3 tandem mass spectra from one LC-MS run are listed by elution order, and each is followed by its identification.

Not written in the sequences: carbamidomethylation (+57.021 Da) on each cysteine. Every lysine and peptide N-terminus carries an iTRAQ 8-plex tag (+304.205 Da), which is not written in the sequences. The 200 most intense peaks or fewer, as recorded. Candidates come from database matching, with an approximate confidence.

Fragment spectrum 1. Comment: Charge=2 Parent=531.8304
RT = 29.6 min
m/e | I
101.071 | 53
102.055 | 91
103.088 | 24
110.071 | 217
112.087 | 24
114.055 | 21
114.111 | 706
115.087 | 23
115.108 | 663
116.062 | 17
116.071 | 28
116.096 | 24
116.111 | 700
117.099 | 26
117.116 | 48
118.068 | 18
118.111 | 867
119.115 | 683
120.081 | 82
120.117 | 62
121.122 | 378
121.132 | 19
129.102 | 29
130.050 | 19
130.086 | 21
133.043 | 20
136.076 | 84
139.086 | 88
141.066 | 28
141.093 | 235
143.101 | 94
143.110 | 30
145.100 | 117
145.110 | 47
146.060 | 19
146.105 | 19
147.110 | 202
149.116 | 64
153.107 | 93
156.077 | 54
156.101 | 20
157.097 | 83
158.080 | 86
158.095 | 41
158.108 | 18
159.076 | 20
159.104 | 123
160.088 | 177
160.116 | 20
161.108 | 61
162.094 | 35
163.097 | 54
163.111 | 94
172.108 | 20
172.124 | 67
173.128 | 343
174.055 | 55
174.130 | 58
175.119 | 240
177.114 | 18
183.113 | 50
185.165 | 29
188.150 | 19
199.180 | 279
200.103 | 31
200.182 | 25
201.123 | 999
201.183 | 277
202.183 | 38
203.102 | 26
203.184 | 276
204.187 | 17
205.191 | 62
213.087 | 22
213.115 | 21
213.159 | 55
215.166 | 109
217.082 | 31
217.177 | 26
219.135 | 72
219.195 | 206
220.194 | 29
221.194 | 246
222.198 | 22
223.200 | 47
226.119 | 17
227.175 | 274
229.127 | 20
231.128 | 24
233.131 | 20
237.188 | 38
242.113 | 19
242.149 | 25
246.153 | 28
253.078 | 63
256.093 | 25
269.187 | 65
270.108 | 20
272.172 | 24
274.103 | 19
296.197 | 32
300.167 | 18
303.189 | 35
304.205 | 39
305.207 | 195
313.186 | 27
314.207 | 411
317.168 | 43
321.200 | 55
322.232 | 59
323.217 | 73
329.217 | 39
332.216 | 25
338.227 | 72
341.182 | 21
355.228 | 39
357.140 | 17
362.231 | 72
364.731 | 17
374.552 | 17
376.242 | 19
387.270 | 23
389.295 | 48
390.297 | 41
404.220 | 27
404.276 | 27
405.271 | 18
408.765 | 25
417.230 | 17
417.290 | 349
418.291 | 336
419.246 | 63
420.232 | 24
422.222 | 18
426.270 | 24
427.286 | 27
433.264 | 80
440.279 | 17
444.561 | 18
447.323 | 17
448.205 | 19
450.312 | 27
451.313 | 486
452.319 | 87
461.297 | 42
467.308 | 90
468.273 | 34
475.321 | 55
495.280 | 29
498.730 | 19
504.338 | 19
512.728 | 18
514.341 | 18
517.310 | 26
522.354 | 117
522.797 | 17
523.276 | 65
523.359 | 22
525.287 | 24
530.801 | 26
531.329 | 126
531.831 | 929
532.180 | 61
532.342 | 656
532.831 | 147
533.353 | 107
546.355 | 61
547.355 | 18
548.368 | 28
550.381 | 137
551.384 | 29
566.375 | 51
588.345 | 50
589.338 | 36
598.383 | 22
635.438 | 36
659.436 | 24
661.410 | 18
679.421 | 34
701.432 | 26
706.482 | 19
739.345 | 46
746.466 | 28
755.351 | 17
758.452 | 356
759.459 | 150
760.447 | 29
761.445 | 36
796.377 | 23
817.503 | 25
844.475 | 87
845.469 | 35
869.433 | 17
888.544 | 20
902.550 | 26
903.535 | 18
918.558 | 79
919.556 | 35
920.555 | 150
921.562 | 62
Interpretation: GLALSAAR
Confidence in the match: probable, 90%
Calculated mass: 1061.6500 Da
Intensity explained: 31%
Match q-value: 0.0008
Peak annotations:
112.087,imm R-17
114.111,reporter ion
115.108,reporter ion
116.111,reporter ion
117.116,reporter ion
118.111,reporter ion
119.115,reporter ion
120.117,reporter ion
121.122,reporter ion
158.095,y1-17
175.119,y1
229.127,y2-17
246.153,y2
300.167,y3-17
362.231,b1
404.220,y4
447.323,a2
475.321,b2
517.310,y5
531.831,prec^2
546.355,b3
547.355,b3 M+1
588.345,y6
659.436,b4
701.432,y7
746.466,b5
817.503,b6
888.544,b7

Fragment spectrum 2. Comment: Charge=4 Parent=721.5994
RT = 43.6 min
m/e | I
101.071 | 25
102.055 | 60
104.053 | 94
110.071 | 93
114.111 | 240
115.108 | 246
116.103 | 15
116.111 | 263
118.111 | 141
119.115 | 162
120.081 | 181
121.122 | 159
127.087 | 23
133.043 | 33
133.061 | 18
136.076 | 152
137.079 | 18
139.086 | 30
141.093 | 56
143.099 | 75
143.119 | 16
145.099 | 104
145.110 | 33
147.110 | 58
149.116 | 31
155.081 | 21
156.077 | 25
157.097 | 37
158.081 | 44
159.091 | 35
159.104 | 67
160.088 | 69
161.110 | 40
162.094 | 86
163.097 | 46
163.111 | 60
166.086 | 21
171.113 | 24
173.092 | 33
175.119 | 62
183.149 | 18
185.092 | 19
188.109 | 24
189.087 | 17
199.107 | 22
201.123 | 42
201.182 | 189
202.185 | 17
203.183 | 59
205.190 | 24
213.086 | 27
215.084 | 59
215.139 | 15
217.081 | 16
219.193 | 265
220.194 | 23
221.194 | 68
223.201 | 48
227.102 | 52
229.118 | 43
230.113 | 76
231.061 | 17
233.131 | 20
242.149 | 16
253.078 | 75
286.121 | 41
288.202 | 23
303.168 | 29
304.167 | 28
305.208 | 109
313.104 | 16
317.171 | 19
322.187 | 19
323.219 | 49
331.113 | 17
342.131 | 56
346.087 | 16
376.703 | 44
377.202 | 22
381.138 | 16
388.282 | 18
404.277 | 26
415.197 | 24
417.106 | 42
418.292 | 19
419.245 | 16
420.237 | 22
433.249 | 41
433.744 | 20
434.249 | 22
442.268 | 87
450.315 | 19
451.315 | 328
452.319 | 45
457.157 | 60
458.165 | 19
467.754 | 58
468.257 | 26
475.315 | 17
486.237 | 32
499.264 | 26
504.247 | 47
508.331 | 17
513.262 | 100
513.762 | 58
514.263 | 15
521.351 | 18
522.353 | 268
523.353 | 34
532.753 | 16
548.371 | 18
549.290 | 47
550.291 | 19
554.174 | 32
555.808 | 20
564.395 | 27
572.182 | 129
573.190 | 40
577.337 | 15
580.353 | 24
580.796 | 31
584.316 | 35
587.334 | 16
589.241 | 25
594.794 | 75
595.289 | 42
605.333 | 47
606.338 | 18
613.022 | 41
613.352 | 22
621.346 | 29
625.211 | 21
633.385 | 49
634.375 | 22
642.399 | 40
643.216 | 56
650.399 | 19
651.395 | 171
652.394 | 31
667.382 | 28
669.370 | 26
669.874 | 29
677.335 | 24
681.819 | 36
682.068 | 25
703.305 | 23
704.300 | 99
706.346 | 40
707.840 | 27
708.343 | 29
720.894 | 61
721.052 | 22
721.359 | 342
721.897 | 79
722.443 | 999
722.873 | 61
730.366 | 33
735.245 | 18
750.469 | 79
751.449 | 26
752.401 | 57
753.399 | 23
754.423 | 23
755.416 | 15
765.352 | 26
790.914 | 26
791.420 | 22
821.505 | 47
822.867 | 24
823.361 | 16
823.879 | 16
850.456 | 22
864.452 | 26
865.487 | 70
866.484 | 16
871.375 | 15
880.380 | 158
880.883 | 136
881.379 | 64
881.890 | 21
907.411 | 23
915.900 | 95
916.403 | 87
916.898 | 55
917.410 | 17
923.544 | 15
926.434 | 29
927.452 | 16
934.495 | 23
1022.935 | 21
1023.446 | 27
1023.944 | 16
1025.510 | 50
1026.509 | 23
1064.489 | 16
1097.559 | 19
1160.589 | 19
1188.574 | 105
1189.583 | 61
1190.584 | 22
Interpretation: HYFICYPEDDDAMTAVEAK
Confidence in the match: confident, 99%
Calculated mass: 2882.3716 Da
Intensity explained: 44%
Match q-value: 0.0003
Peak annotations:
102.055,imm E
104.053,imm M
110.071,imm H
114.111,reporter ion
115.108,reporter ion
116.103,reporter ion
116.111,reporter ion
118.111,reporter ion
119.115,reporter ion
121.122,reporter ion
133.043,imm C(cam)
136.076,imm Y
137.079,imm Y M+1
303.168,b2^2
342.131,internal-PED
346.087,internal-DDD
376.703,b3^2
377.202,b3^2 M+1
433.249,b4^2
442.268,b1
451.315,y1
452.319,y1 M+1
457.157,internal-PEDD
458.165,internal-PEDD M+1
504.247,b5-18^2
513.262,b5^2
513.762,b5^2 M+1
514.263,b5^2 M+2
522.353,y2
523.353,y2 M+1
572.182,internal-PEDDD
573.190,internal-PEDDD M+1
577.337,a2
587.334,b2-18
594.794,b6^2
605.333,b2
606.338,b2 M+1
633.385,y3-18
634.375,y3-17
643.216,internal-PEDDDA
651.395,y3
652.394,y3 M+1
707.840,b8^2
708.343,b8^2 M+1
750.469,y4
752.401,b3
753.399,b3 M+1
765.352,b9^2
821.505,y5
822.867,b10^2
865.487,b4
866.484,b4 M+1
871.375,b11-18^2
880.380,b11^2
880.883,b11^2 M+1
881.379,b11^2 M+2
915.900,b12^2
916.403,b12^2 M+1
916.898,b12^2 M+2
1022.935,b14-18^2
1025.510,b5
1026.509,b5 M+1
1160.589,a6
1188.574,b6
1189.583,b6 M+1
1190.584,b6 M+2

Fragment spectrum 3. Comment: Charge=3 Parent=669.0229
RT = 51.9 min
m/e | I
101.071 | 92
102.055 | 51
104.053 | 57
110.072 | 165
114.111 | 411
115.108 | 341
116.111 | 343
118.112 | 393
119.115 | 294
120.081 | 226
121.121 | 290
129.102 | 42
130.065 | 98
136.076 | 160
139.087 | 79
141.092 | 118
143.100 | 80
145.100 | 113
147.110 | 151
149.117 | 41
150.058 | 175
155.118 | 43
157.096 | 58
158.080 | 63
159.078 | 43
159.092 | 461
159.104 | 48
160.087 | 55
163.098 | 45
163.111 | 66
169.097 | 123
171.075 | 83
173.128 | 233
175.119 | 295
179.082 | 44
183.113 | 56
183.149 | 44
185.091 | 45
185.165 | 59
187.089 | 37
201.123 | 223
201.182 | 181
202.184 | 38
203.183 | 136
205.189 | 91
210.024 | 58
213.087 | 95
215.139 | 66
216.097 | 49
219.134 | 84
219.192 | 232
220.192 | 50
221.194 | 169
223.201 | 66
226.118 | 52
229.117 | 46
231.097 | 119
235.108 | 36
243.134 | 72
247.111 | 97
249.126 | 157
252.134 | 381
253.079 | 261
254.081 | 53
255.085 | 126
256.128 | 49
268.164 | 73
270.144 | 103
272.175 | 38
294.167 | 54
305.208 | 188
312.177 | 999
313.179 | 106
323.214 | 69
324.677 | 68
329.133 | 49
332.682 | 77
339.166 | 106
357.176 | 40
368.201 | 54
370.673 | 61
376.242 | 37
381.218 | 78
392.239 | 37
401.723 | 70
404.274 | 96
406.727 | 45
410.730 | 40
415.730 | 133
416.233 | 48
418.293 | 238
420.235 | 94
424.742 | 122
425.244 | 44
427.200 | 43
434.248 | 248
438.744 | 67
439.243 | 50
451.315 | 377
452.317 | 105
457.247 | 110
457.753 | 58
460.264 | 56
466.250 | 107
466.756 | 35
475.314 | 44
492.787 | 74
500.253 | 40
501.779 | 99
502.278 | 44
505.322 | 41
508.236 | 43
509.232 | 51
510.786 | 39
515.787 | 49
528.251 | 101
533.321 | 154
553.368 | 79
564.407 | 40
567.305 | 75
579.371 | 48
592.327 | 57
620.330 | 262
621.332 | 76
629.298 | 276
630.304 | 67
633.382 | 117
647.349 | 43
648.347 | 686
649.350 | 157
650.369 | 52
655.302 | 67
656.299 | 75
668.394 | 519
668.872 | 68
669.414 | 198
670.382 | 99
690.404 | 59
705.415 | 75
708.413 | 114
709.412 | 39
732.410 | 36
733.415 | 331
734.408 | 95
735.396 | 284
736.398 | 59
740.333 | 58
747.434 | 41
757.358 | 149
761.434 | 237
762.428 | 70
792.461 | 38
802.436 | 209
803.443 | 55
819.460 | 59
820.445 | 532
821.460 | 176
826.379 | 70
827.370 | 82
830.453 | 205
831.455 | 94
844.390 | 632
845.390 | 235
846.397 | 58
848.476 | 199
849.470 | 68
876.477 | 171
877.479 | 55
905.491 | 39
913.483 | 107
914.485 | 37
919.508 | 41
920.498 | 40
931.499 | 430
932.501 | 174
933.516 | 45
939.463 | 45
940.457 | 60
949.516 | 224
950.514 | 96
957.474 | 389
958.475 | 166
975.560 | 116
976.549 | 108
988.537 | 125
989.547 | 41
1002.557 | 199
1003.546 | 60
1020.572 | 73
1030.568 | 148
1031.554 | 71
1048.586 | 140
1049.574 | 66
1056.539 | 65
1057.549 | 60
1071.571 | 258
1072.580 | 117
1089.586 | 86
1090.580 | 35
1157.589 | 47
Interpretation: LDDLSTVLSQTTDHR
Confidence in the match: confident, 99%
Calculated mass: 2004.0431 Da
Intensity explained: 38%
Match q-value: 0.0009
Peak annotations:
101.071,imm Q
110.072,imm H
114.111,reporter ion
115.108,reporter ion
116.111,reporter ion
118.112,reporter ion
119.115,reporter ion
121.121,reporter ion
175.119,y1
294.167,y2-18
312.177,y2
313.179,y2 M+1
370.673,y6-17^2
418.293,b1
427.200,y3
505.322,a2
528.251,y4
533.321,b2
629.298,y5
630.304,y5 M+1
648.347,b3
649.350,b3 M+1
740.333,y6-17
757.358,y6
761.434,b4
826.379,y7-18
827.370,y7-17
830.453,b5-18
831.455,b5-18 M+1
844.390,y7
845.390,y7 M+1
846.397,y7 M+2
848.476,b5
931.499,b6-18
932.501,b6-18 M+1
939.463,y8-18
940.457,y8-17
949.516,b6
950.514,b6 M+1
957.474,y8
958.475,y8 M+1
1030.568,b7-18
1048.586,b7
1056.539,y9
1057.549,y9 M+1
1157.589,y10

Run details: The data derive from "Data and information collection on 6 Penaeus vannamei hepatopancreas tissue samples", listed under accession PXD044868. Sample source (organism): Penaeus vannamei. Experimental condition: material: hepatopancreas; treatment: white spot syndrome virus infection; time: 12 h post infection. Digestion protease: trypsin. What were the spectra measured on? Q Exactive HF.